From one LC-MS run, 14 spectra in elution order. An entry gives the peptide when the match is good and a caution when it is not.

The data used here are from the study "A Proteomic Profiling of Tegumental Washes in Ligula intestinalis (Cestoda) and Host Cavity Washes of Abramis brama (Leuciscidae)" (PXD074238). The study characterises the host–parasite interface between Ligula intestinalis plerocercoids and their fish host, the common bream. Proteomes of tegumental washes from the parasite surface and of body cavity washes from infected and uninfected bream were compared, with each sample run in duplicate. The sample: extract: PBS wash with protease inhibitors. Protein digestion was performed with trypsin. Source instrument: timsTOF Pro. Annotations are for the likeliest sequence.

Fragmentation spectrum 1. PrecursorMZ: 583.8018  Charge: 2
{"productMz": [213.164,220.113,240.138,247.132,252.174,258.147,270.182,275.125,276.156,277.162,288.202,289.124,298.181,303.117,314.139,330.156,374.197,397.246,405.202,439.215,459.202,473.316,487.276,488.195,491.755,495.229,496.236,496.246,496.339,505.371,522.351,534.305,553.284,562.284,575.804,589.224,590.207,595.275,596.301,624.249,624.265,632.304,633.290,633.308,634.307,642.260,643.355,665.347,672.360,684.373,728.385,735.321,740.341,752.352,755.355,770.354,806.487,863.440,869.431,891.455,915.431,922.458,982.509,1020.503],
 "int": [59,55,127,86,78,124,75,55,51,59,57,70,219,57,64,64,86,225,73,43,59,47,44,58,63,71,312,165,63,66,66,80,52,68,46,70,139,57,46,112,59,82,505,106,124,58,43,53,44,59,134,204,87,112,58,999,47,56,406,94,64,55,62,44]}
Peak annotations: HH-CO internal = 247.132, y2-H2O = 258.147, a3 = 270.182, HH internal = 275.125, y2 = 276.156, b3 = 298.181, VHH internal = 374.197, b4 = 397.246, y3 = 439.215, IVHH internal = 487.276, y8++ = 491.755, y4 = 496.236, b5 = 534.305, y5 = 633.308, b7 = 728.385, y6-H2O = 752.352, y6 = 770.354, y7 = 869.431, b8 = 891.455, y8 = 982.509, b9 = 1020.503
Candidate: [Formyl]-GVIVHHGYEK
Confidence in the match: high, 90%
Monoisotopic mass: 1165.5880 Da
Order not fixed by the main ion series: G1-V2

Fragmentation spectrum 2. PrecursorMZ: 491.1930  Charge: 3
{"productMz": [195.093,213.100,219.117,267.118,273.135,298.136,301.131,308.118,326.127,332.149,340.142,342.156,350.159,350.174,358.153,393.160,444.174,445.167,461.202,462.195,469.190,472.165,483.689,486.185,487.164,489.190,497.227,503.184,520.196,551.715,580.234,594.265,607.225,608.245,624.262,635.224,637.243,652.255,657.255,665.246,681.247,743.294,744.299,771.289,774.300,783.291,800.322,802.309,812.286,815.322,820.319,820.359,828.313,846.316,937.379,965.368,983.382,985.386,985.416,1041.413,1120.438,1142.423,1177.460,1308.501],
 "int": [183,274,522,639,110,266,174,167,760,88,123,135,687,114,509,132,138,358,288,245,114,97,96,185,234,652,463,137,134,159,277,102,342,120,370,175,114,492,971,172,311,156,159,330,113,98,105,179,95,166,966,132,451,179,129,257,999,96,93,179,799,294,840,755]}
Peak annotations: y2 = 213.100, a2 = 267.118, HY-CO internal = 273.135, HY internal = 301.131, MGH internal = 326.127, y3-H2O = 332.149, FHG internal = 342.156, y3 = 350.159, GHY internal = 358.153, y9+++ = 393.160, C[Carbamidomethyl]FH internal = 445.167, YYC[Carbamidomethyl] internal = 487.164, b4 = 489.190, y4 = 497.227, a5 = 624.262, b5 = 652.255, y5 = 657.255, b6 = 815.322, y6 = 820.319, y7 = 983.382, y8 = 1120.438, y9 = 1177.460, y10 = 1308.501
Candidate: YMGHYYC[Carbamidomethyl]FHGH
Confidence in the match: very high, 99%
Monoisotopic mass: 1470.5598 Da
Specificity: one end was not made by the enzyme
Order not fixed by the main ion series: G10-H11

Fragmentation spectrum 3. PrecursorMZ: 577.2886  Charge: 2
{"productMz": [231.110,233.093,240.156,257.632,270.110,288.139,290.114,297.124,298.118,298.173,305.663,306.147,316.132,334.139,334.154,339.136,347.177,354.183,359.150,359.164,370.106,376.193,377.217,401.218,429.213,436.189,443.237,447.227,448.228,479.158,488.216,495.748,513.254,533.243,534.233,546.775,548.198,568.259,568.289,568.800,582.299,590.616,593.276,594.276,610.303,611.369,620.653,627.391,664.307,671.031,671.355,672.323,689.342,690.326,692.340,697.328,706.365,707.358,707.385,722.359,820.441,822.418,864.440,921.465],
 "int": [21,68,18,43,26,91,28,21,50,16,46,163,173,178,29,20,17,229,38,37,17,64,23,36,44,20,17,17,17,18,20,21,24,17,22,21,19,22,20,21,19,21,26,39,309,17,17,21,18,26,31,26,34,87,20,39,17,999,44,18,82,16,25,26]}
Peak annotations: b2 = 233.093, a3 = 306.147, b3-H2O = 316.132, b3 = 334.139, y6++ = 354.183, y3-NH3 = 359.164, y3 = 376.193, b4-H2O = 429.213, b4 = 447.227, y4 = 513.254, PPHNS internal = 533.243, p-H2O++ = 568.289, y5-NH3 = 593.276, y5 = 610.303, y6-H2O = 689.342, y6-NH3 = 690.326, y6 = 707.358, y7 = 820.441
Candidate: [Formyl]-GFTLPPHNSR
Confidence in the match: high, 85%
Monoisotopic mass: 1152.5676 Da
Order not fixed by the main ion series: G1-F2, N8-R10

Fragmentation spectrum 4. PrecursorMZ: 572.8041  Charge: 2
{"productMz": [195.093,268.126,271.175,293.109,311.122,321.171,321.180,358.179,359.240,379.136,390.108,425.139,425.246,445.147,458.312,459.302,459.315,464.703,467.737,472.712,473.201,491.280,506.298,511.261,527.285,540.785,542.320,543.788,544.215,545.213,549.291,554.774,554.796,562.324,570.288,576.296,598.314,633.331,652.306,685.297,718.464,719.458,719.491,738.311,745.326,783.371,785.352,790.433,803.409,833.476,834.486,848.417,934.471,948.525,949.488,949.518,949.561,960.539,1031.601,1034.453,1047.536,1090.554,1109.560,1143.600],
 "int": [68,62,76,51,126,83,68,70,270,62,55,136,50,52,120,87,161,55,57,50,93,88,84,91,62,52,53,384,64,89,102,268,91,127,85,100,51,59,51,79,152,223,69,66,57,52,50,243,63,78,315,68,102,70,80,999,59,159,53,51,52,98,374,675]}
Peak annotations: y2-NH3 = 271.175, y3 = 359.240, b4 = 425.139, y4 = 458.312, b6 = 685.297, y6 = 718.464, y7 = 833.476, y7 13C = 834.486, y8 = 948.525
Candidate: GHDDFIVALR at M+2
Confidence in the match: moderate, 80%

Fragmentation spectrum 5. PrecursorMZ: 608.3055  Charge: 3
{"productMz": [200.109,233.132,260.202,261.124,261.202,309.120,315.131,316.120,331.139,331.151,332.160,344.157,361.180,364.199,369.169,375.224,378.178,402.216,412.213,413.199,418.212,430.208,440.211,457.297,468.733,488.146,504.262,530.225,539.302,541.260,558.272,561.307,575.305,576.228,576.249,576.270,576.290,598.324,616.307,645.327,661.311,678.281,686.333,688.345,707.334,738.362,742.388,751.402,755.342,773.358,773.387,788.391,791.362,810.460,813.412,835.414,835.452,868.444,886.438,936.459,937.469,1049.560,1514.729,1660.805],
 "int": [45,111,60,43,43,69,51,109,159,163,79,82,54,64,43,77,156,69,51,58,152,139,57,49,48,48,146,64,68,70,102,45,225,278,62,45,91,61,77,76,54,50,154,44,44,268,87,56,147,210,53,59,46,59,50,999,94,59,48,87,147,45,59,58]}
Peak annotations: PY internal = 261.124, b3 = 331.139, PYA internal = 332.160, QQS internal = 344.157, y6-NH3++ = 361.180, y3 = 375.224, a4 = 402.216, y7++ = 418.212, b4 = 430.208, y8++ = 468.733, y4 = 504.262, b5 = 558.272, y5 = 575.305, PYAED internal = 576.228, b6 = 686.333, y12-NH3++ = 688.345, y6 = 738.362, b7-H2O = 755.342, b7 = 773.358, y7 = 835.414, b8-H2O = 868.444, b8 = 886.438, y8 = 936.459, y8 13C = 937.469, y9 = 1049.560
Candidate: AQMVQQSLTPYAEDLK at M+1
Confidence in the match: very high, 99%
Monoisotopic mass: 1820.8978 Da
Order not fixed by the main ion series: A1-M3, D14-K16

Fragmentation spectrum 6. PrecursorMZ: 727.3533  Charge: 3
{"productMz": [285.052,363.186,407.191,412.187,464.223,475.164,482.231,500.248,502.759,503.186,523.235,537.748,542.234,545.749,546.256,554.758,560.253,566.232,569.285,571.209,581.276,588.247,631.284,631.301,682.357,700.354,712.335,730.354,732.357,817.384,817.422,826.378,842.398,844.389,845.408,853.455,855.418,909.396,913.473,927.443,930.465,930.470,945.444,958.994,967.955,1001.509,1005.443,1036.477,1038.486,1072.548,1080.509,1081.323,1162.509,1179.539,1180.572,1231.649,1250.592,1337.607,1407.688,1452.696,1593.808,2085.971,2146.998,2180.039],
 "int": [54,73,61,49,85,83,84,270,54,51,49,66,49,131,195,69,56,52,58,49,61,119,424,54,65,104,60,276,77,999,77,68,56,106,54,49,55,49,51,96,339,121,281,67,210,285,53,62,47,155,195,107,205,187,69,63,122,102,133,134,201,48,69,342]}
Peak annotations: y3 = 363.186, TYAA internal = 407.191, b8-H2O++ = 464.223, b4 = 475.164, y4-H2O = 482.231, y4 = 500.248, b9-H2O++ = 545.749, b9++ = 554.758, a5 = 560.253, b5-NH3 = 571.209, b10-H2O++ = 581.276, b5 = 588.247, y5 = 631.284, b6-H2O = 712.335, b6 = 730.354, y7 = 817.384, b7-H2O = 826.378, b7 = 844.389, y15++ = 853.455, b8-H2O = 927.443, y8 = 930.470, b8 = 945.444, y17-H2O++ = 958.994, y9 = 1001.509, y10 = 1072.548, b10-NH3 = 1162.509, b10 = 1179.539, b11 = 1250.592, p = 2180.039
Candidate: NMDNIK[Methyl]NTYAALSVMHSEK
Confidence in the match: high, 85%
Monoisotopic mass: 2179.0402 Da
Order not fixed by the main ion series: N1-N4, S13-V14, S17-K19

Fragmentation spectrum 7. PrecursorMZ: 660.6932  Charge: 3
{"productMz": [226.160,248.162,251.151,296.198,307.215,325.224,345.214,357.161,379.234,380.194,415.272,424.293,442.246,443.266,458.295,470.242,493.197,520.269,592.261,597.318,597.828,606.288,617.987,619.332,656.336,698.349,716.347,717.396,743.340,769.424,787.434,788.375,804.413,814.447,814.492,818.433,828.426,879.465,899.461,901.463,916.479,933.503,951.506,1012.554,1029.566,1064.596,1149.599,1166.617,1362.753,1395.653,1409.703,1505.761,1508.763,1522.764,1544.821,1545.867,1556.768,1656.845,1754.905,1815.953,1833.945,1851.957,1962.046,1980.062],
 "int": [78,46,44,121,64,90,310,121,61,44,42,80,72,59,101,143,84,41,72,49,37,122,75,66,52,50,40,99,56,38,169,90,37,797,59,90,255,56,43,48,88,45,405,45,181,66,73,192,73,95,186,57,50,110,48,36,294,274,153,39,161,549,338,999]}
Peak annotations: y2 = 248.162, IH internal = 251.151, PVV internal = 296.198, b3-H2O = 307.215, b3 = 325.224, y3 = 345.214, PVC[Carbamidomethyl] internal = 357.161, EIH internal = 380.194, b4 = 424.293, PVVF internal = 443.266, y4 = 458.295, PVC[Carbamidomethyl]L internal = 470.242, y10++ = 597.318, y6 = 717.396, b7-H2O = 769.424, b7 = 787.434, y7 = 814.447, b14++ = 818.433, y14++ = 828.426, b8-NH3 = 899.461, b8 = 916.479, y8-H2O = 933.503, y8 = 951.506, b9-NH3 = 1012.554, b9 = 1029.566, y9 = 1064.596, b10-NH3 = 1149.599, b10 = 1166.617, b12 = 1362.753, y12 = 1409.703, b13-NH3 = 1505.761, b13 = 1522.764, y13 = 1556.768, y15 = 1754.905, b16-H2O = 1815.953, b16 = 1833.945, y16 = 1851.957, p = 1980.062
Candidate: KPVVFTS[Formyl]EIHPVC[Carbamidomethyl]LPTK
Confidence in the match: low, 60%
Lower-ranked matches: KPVVFT[Formyl]SEIHPVC[Carbamidomethyl]LPTK - very low, 30%
The site of the modification is ambiguous.

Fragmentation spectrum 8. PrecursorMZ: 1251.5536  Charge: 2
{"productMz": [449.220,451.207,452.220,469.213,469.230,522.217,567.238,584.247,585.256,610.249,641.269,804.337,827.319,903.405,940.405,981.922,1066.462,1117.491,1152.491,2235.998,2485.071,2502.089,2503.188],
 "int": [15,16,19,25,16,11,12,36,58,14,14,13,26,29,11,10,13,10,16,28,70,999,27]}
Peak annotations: y4 = 449.220, b4-H2O = 451.207, b4 = 469.230, b5 = 584.247, b6 = 641.269, b7 = 804.337, y7 = 827.319, b8 = 903.405, y8 = 940.405, b9 = 1066.462, y20++ = 1117.491, y10 = 1152.491, p = 2502.089
Candidate: MHSIN[Deamidated]GYVYGNLPDLSMC[Carbamidomethyl]MGNK
Confidence in the match: high, 90%
Monoisotopic mass: 2501.0848 Da
Order not fixed by the main ion series: M1-H2, S3-I4, G10-L12, P13-D14, S16-C18, M19-K22

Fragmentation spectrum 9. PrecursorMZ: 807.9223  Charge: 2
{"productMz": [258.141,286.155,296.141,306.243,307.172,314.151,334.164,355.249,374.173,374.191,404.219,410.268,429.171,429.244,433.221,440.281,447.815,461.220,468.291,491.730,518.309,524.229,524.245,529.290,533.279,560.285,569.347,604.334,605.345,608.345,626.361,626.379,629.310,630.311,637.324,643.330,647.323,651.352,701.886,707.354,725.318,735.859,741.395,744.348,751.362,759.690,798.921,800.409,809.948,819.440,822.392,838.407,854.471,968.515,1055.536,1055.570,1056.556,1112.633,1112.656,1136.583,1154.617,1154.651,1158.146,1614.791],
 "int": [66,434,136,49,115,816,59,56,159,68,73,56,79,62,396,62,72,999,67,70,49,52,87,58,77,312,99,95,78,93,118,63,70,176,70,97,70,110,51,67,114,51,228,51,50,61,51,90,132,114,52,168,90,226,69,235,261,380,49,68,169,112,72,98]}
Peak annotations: a2 = 286.155, b2-H2O = 296.141, b2 = 314.151, a3 = 433.221, b3 = 461.220, y4 = 468.291, b4 = 560.285, y5 = 569.347, y6-H2O = 608.345, y6 = 626.361, b5-H2O = 629.310, b5 = 647.323, y12++ = 651.352, y13-NH3++ = 735.859, y7 = 741.395, b6-NH3 = 744.348, p-H2O++ = 798.921, y8 = 854.471, y9 = 968.515, y10 = 1055.536, y11-H2O = 1136.583, y11 = 1154.617
Candidate: [Formyl]-VWFVSNIDGTHIAK
Confidence in the match: high, 85%
Monoisotopic mass: 1613.8202 Da
Order not fixed by the main ion series: V1-W2, H11-K14

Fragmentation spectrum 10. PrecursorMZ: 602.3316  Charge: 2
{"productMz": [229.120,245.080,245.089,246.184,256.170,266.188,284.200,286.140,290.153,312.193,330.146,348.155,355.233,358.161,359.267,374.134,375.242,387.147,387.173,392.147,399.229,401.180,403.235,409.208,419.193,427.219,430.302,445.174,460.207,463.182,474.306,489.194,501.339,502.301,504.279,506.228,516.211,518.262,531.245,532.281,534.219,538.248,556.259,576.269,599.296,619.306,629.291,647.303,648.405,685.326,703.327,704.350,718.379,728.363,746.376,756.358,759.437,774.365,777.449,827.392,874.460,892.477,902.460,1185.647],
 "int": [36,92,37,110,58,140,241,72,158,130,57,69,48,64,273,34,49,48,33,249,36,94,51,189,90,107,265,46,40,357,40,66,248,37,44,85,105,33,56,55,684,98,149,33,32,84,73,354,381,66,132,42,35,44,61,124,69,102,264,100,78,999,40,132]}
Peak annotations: ID internal = 229.120, y2 = 246.184, a3 = 284.200, GID internal = 286.140, b3 = 312.193, EFA-H2O internal = 330.146, EFA internal = 348.155, AALV internal = 355.233, IDE internal = 358.161, y3 = 359.267, DEF-H2O internal = 374.134, DEF internal = 392.147, FAAL internal = 403.235, b4-H2O = 409.208, EFAA internal = 419.193, b4 = 427.219, y4 = 430.302, DEFA internal = 463.182, y5 = 501.339, b5-H2O = 538.248, b5 = 556.259, y6 = 648.405, b6-H2O = 685.326, b6 = 703.327, b7-H2O = 756.358, y7-H2O = 759.437, b7 = 774.365, y7 = 777.449, b8-H2O = 827.392, y8-H2O = 874.460, y8 = 892.477
Candidate: [Formyl]-IGIDEFAALVK
Confidence in the match: high, 90%
Monoisotopic mass: 1202.6547 Da
Order not fixed by the main ion series: I1-I3, V10-K11

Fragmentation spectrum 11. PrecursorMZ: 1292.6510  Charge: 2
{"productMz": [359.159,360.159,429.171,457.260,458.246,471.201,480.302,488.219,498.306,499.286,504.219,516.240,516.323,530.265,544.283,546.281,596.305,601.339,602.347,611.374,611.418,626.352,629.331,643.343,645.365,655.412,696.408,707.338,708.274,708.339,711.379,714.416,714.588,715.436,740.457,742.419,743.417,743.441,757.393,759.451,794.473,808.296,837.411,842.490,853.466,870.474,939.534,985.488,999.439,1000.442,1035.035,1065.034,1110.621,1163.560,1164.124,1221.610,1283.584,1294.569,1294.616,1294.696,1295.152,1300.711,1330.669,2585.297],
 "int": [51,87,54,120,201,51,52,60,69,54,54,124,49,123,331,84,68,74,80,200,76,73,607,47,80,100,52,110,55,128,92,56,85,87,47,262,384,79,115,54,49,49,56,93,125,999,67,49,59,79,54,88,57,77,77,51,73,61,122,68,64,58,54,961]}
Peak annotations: b3 = 360.159, y4 = 457.260, b5 = 516.240, y5 = 544.283, a6 = 601.339, b6 = 629.331, y6 = 707.338, a7 = 714.416, b7 = 742.419, b8 = 870.474, y8 = 999.439, y18++ = 1035.035
Candidate: MLN[Deamidated]VGLLQPAAVTIYEYYSPNAR
Confidence in the match: moderate, 80%

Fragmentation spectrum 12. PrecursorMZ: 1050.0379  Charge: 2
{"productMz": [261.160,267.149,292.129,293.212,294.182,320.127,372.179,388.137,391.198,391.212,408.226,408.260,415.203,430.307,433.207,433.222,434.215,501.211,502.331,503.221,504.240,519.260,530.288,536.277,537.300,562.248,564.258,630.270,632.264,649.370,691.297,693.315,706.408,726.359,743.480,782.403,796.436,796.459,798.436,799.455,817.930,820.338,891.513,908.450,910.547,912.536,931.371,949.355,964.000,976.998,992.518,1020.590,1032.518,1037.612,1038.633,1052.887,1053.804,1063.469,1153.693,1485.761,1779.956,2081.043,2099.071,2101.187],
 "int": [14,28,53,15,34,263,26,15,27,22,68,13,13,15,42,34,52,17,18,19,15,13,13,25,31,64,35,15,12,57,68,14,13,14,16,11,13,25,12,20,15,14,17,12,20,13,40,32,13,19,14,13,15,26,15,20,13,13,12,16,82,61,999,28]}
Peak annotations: a3 = 292.129, y2 = 294.182, b3 = 320.127, IEE internal = 372.179, EEE internal = 388.137, y3-NH3 = 391.198, y3 = 408.226, b4-H2O = 415.203, b4 = 433.207, y4-NH3 = 519.260, y4 = 536.277, b5 = 562.248, y5 = 649.370, b6 = 691.297, b13++ = 782.403, y6 = 796.436, b7 = 820.338, b8-H2O = 931.371, y15++ = 964.000, b16++ = 976.998, y16++ = 992.518, y8-NH3 = 1020.590, y8 = 1037.612, y14 = 1779.956, p = 2099.071
Candidate: [Formyl]-SGFIEEEELKLFLQNFK
Confidence in the match: high, 85%
Monoisotopic mass: 2098.0623 Da
Order not fixed by the main ion series: E8-L9, K10-L11

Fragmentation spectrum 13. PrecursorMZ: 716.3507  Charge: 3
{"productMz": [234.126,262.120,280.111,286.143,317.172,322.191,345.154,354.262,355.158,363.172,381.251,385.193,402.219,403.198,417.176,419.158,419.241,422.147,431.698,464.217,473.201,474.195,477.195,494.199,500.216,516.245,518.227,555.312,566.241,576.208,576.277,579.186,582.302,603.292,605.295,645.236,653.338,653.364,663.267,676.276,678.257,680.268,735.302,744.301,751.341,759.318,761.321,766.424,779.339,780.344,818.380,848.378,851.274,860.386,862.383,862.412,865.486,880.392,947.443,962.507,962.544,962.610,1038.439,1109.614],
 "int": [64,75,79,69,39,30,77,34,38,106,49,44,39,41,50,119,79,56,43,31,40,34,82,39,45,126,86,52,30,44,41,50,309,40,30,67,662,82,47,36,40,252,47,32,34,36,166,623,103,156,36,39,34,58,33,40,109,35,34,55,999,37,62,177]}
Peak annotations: no ion series assigned
Candidate: unknown

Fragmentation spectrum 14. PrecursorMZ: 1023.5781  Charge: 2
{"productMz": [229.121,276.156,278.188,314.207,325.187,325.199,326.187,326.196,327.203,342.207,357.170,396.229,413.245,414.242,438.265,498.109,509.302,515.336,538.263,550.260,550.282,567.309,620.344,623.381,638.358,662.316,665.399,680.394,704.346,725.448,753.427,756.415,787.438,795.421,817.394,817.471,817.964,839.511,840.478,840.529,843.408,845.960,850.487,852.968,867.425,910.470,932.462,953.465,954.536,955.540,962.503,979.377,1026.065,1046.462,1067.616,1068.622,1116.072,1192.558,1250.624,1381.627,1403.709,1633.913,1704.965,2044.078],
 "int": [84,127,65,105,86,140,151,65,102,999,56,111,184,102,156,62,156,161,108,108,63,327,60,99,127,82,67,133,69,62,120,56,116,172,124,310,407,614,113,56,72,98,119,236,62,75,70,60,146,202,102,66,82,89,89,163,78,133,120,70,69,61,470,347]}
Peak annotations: b2 = 229.121, a3 = 314.207, PLN internal = 325.187, b3 = 342.207, b4 = 413.245, y4 = 515.336, b6 = 623.381, PNIQIV internal = 665.399, y14++ = 817.471, y7 = 839.511, b8 = 850.487, y8 = 954.536, b9-NH3 = 962.503, y9 = 1067.616, y14 = 1633.913, y15 = 1704.965
Candidate: [Formyl]-SLLAPLNLEIDPNIQIVR
Confidence in the match: high, 85%
Monoisotopic mass: 2045.1521 Da
Order not fixed by the main ion series: S1-L2, P5-L6, N7-L8, P12-I14, Q15-R18